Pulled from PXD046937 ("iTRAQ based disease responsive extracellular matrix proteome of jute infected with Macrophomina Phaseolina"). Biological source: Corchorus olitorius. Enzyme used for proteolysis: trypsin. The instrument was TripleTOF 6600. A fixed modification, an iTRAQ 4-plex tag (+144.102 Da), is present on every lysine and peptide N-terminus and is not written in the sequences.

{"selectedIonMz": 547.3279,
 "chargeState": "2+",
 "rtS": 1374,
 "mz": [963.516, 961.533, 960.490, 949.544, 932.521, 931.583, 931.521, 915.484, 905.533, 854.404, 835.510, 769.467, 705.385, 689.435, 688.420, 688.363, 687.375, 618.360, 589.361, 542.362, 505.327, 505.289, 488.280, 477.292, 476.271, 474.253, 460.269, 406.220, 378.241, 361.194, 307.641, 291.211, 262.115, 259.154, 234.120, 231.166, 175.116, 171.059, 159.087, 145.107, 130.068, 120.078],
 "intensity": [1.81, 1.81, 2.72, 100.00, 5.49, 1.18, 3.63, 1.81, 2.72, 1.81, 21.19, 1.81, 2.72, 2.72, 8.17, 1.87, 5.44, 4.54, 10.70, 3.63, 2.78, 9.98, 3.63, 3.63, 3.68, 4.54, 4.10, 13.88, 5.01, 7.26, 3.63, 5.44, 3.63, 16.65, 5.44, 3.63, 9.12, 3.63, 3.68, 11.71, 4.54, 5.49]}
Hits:
* NFVLSLTR, 0.99
Modified residues: only the fixed ones
Elemental formula: C47[13C]3H84N13[15N]O13
Calculated monoisotopic mass: 1092.6413 Da
Error: -0.1 ppm
Share of listed intensity explained: 43%
Bond coverage: 6 of 7
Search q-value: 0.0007
Species: Corchorus olitorius
Precursor neutral mass: 1092.641 Da
Explained peaks:
| m/z | ion |
|---|---|
| 120.078 | imm. F |
| 145.107 | tag ion |
| 175.116 | y1 |
| 231.166 | a1 |
| 259.154 | b1 |
| 406.220 | b2 |
| 476.271 | y4 |
| 477.292 | a3 |
| 488.280 | b3-NH3 |
| 505.289 | b3 |
| 589.361 | y5 |
| 618.360 | b4 |
| 687.375 | b5-H2O |
| 688.363 | b5-NH3 |
| 688.420 | y6 |
| 689.435 | y6 M+1 |
| 705.385 | b5 |
| 835.510 | y7 |